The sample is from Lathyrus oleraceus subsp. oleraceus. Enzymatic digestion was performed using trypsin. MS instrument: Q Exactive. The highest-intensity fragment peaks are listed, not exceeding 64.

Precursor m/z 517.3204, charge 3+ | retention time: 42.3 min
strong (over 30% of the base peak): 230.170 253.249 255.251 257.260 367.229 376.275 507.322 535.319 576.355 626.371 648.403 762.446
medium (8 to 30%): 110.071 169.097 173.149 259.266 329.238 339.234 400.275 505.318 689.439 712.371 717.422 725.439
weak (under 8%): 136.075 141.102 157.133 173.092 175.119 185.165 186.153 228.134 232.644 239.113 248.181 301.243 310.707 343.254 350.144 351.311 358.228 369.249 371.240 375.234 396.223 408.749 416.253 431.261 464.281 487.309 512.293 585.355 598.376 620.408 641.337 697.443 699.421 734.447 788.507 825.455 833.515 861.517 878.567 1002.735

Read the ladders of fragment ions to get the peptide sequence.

The neutral mass calculated from the precursor m/z 517.3204 and charge 3+ is 1548.939 Da.

y ions: C-terminus first, starting mass water plus a proton (19.018):
y1 376.275: +357.257 = K(+229.16)
y2 505.318: +129.043 = E
y3 576.355: +71.037 = A
y4 689.439: +113.084 = L/I
y5 788.507: +99.068 = V
End of the y ladder to MH+: 761.44 = an unread stretch

b series, N-terminal residue first, counted from a proton (1.007):
b1 367.229: +366.222 = H with the terminal +229.16
b2 464.281: +97.052 = P
b3 535.319: +71.038 = A
b4 648.403: +113.084 = L/I
b5 762.446: +114.043 = N
b6 861.517: +99.071 = V

The peptide matched here is (+229.16)-HPALNVIAEK(+229.16); its mass is calculated as 1548.939 Da. The steps do not tell L from I, so the letters chosen there are not shown by the ladders.

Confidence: 99%
Assigned peaks: 110.071 = H immonium, 141.102 = PA-CO internal, 169.097 = PA internal, 228.134 = LN internal, 230.170 = cleaved tag, 232.644 = b2²⁺, 339.234 = a1, 367.229 = b1, 376.275 = y1, 396.223 = PALN internal, 431.261 = b6²⁺, 464.281 = b2, 487.309 = y2-H2O, 505.318 = y2, 507.322 = a3, 535.319 = b3, 576.355 = y3, 620.408 = a4, 648.403 = b4, 689.439 = y4, 734.447 = a5, 762.446 = b5, 788.507 = y5, 833.515 = a6, 861.517 = b6